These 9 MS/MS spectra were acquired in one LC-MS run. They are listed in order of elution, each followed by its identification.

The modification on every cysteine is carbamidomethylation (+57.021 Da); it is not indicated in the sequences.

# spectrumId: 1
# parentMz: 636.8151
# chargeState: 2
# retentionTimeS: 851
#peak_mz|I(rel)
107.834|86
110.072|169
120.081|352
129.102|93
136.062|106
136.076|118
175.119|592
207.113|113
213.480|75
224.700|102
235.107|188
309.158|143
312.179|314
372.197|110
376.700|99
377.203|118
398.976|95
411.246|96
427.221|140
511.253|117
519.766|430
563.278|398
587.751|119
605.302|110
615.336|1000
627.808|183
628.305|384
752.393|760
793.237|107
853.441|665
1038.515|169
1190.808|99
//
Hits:
1. FSGQTHGFVHR (confidence 99%)
Protein's organism: Homo sapiens
Observed mass: 1271.616 Da
Assigned peaks: 110.072 -> imm H; 120.081 -> imm F; 175.119 -> y1; 207.113 -> a2; 235.107 -> b2; 312.179 -> y2; 376.700 -> y6^2; 411.246 -> y3; 427.221 -> y7^2; 511.253 -> y9-NH3^2; 519.766 -> y9^2; 563.278 -> y10^2; 615.336 -> y5; 627.808 -> prec-H2O^2; 628.305 -> prec-NH3^2; 752.393 -> y6; 853.441 -> y7; 1038.515 -> y9

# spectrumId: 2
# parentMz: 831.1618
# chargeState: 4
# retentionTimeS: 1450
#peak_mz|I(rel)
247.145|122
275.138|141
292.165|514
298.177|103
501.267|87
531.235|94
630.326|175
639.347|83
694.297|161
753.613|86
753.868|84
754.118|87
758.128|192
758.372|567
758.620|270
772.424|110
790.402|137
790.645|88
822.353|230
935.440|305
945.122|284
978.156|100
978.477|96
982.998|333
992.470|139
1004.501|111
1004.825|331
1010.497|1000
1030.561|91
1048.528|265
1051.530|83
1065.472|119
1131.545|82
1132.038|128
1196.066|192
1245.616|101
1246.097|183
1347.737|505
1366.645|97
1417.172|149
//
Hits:
1. YKPVTNQVECHPYLTQEKLIQYCHSKG via the M+1 peak (confidence 90%)
Observed mass: 3320.618 Da (M+1 peak)
Assigned peaks: 275.138 -> b2-NH3; 292.165 -> b2; 298.177 -> int. PVT; 639.347 -> int. PVTNQV; 945.122 -> y23^3; 978.156 -> y24^3; 982.998 -> y16^2; 992.470 -> y8; 1010.497 -> y25^3; 1051.530 -> y17^2; 1131.545 -> y18^2; 1132.038 -> y18^2 13C; 1196.066 -> y19^2; 1245.616 -> y20^2; 1366.645 -> y22^2; 1417.172 -> y23^2

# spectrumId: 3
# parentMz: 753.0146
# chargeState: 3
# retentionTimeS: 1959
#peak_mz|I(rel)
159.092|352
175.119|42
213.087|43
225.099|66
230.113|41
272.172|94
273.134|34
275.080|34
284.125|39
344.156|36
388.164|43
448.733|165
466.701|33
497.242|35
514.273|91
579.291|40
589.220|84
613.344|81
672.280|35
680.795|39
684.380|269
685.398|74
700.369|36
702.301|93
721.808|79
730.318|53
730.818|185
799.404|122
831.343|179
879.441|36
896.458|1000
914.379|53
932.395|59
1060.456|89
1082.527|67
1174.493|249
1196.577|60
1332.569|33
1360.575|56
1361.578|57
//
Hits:
1. HSGFCLETQNWPDAVNQPR via the M+1 peak (confidence 90%)
Protein's organism: Homo sapiens
Observed mass: 2256.022 Da (M+1 peak)
Assigned peaks: 159.092 -> imm W; 175.119 -> y1; 213.087 -> int. PD; 225.099 -> b2; 230.113 -> int. TQ; 272.172 -> y2; 284.125 -> int. PDA; 344.156 -> int. TQN; 448.733 -> y8^2; 466.701 -> b8^2; 497.242 -> y4-NH3; 514.273 -> y4; 589.220 -> b5; 613.344 -> y5; 672.280 -> b11-NH3^2; 680.795 -> b11^2; 684.380 -> y6; 702.301 -> b6; 799.404 -> y7; 831.343 -> b7; 879.441 -> y8-NH3; 896.458 -> y8; 914.379 -> b8-H2O; 932.395 -> b8; 1060.456 -> b9; 1082.527 -> y9; 1174.493 -> b10; 1196.577 -> y10; 1360.575 -> b11; 1361.578 -> b11 13C

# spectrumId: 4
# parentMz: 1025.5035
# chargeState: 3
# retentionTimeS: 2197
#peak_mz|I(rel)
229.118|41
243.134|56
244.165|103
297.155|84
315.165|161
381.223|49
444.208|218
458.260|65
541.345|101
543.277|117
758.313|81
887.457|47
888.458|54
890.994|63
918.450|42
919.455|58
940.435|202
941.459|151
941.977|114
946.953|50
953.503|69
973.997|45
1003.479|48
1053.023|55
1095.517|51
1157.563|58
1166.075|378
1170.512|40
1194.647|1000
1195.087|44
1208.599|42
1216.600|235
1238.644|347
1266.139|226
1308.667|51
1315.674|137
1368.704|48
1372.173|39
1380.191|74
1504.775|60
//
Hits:
1. NSLEVVTPEVLGESDHGNCITSLQLHPK via the M+1 peak (confidence 90%)
Protein's organism: Homo sapiens
Observed mass: 3073.489 Da (M+1 peak)
Assigned peaks: 229.118 -> int. EV; 243.134 -> int. LE; 244.165 -> y2; 297.155 -> b3-H2O; 315.165 -> b3; 381.223 -> y3; 444.208 -> b4; 543.277 -> b5; 918.450 -> y16^2; 946.953 -> y17^2; 1003.479 -> y18^2; 1053.023 -> y19^2; 1157.563 -> y21-NH3^2; 1166.075 -> y21^2; 1216.600 -> y22^2; 1238.644 -> b12; 1266.139 -> y23^2; 1315.674 -> y24^2; 1380.191 -> y25^2; 1504.775 -> y13

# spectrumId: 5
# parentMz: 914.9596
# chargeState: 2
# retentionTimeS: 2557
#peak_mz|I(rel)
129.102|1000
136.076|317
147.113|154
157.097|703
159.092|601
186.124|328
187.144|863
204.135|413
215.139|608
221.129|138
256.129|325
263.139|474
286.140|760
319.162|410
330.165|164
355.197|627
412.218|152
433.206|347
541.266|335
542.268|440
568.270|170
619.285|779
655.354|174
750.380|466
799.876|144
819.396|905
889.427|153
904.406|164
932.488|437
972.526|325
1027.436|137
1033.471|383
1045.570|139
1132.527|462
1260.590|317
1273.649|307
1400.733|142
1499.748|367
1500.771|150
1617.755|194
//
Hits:
1. TIDPENNLISIWNN(deam)GK (confidence 99%)
Protein's organism: Homo sapiens
Observed mass: 1827.905 Da
Assigned peaks: 129.102 -> y1-H2O; 147.113 -> y1; 159.092 -> imm W; 186.124 -> y2-H2O; 187.144 -> a2; 204.135 -> y2; 215.139 -> b2; 319.162 -> y3; 330.165 -> b3; 433.206 -> y4; 568.270 -> int. PENNL; 619.285 -> y5; 750.380 -> y13^2; 819.396 -> y7; 932.488 -> y8; 1045.570 -> y9; 1273.649 -> y11; 1499.748 -> y13

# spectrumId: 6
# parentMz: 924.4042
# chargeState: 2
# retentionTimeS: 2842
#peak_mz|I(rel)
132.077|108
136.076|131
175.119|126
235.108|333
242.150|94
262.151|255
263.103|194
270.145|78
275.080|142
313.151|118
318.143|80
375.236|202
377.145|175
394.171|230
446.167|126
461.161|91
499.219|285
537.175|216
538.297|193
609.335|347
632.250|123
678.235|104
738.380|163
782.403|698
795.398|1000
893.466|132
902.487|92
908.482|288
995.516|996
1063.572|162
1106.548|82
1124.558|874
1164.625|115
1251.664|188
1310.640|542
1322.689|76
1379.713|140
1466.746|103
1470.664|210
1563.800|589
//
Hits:
1. DFNCWESLGEAYLSR via the M+1 peak (confidence 90%)
Protein's organism: Homo sapiens
Observed mass: 1846.794 Da (M+1 peak)
Assigned peaks: 136.076 -> imm Y; 175.119 -> y1; 235.108 -> a2; 262.151 -> y2; 263.103 -> b2; 275.080 -> int. NC; 375.236 -> y3; 377.145 -> b3; 461.161 -> int. NCW; 537.175 -> b4; 538.297 -> y4; 609.335 -> y5; 738.380 -> y6; 795.398 -> y7; 908.482 -> y8; 995.516 -> y9; 1106.548 -> y10-H2O; 1124.558 -> y10; 1310.640 -> y11; 1470.664 -> y12

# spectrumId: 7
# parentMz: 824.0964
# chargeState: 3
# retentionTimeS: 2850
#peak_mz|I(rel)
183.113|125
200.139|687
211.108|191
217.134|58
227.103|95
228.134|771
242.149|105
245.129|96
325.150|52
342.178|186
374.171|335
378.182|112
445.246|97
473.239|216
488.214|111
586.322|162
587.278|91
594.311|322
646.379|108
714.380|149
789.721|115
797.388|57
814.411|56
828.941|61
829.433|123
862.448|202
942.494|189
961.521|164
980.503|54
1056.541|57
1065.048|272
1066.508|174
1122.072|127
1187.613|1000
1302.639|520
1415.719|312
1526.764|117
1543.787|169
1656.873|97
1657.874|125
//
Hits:
1. NLNPFEVLQIDPEVTDEEIKK (confidence 99%)
Protein's organism: Homo sapiens
Observed mass: 2469.267 Da
Assigned peaks: 200.139 -> a2; 211.108 -> b2-NH3; 217.134 -> int. PF-CO; 227.103 -> int. PE; 228.134 -> b2; 242.149 -> int. LQ; 245.129 -> int. PF; 325.150 -> b3-NH3; 342.178 -> b3; 374.171 -> int. PFE; 473.239 -> int. PFEV; 488.214 -> int. NPFE; 586.322 -> int. PFEVL; 594.311 -> y10^2; 646.379 -> y5; 714.380 -> int. PFEVLQ; 797.388 -> b7-NH3; 814.411 -> b7; 828.941 -> y14^2; 862.448 -> y7; 961.521 -> y8; 1056.541 -> y18-NH3^2; 1065.048 -> y18^2; 1122.072 -> y19^2; 1187.613 -> y10; 1302.639 -> y11; 1415.719 -> y12; 1526.764 -> y13-NH3; 1543.787 -> y13; 1656.873 -> y14; 1657.874 -> y14 13C

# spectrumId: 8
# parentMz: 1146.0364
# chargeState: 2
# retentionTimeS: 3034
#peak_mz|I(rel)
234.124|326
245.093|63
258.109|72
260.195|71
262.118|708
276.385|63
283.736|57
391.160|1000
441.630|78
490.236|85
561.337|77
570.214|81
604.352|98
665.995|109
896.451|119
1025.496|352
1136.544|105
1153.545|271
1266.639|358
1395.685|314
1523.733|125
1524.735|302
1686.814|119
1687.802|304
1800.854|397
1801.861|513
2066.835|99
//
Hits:
1. NFEVNYQELQEEYACLLK via the M+1 peak (confidence 90%)
Protein's organism: Homo sapiens
Observed mass: 2290.058 Da (M+1 peak)
Assigned peaks: 234.124 -> a2; 245.093 -> b2-NH3; 258.109 -> int. QE; 260.195 -> y2; 262.118 -> b2; 391.160 -> b3; 490.236 -> b4; 604.352 -> y5; 896.451 -> y7; 1025.496 -> y8; 1136.544 -> prec-H2O^2; 1153.545 -> y9; 1266.639 -> y10; 1395.685 -> y11; 1523.733 -> y12; 1524.735 -> y12 13C; 1686.814 -> y13; 1800.854 -> y14; 1801.861 -> y14 13C

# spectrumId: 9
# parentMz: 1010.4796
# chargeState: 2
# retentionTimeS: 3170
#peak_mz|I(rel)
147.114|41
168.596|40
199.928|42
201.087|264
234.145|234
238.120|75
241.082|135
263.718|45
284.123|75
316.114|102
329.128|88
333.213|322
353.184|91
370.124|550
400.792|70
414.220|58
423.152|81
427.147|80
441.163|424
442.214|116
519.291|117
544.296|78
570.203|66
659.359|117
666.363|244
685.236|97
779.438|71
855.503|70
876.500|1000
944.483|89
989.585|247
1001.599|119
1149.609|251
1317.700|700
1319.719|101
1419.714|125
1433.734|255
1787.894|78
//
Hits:
1. QEEAEDPACIPIFWVSK via the M+1 peak (confidence 85%)
Protein's organism: Homo sapiens
Observed mass: 2018.945 Da (M+1 peak)
Assigned peaks: 147.114 -> y1; 201.087 -> int. EA; 234.145 -> y2; 241.082 -> b2-NH3; 284.123 -> int. DPA; 316.114 -> int. AED; 329.128 -> int. PAC; 333.213 -> y3; 370.124 -> b3-NH3; 441.163 -> b4-NH3; 442.214 -> int. PACI; 519.291 -> y4; 544.296 -> int. PIFW; 570.203 -> b5-NH3; 659.359 -> y11^2; 666.363 -> y5; 685.236 -> b6-NH3; 779.438 -> y6; 876.500 -> y7; 989.585 -> y8; 1149.609 -> y9; 1317.700 -> y11

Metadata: The sample under study is from Homo sapiens. Experimental condition: run type: fraction series; strain: MHCC97H; material: cells; health: hepatocellular carcinoma; method: Q Exactive, data-dependent LC-MS/MS; fraction: fraction 7. Method used for fragmentation: HCD.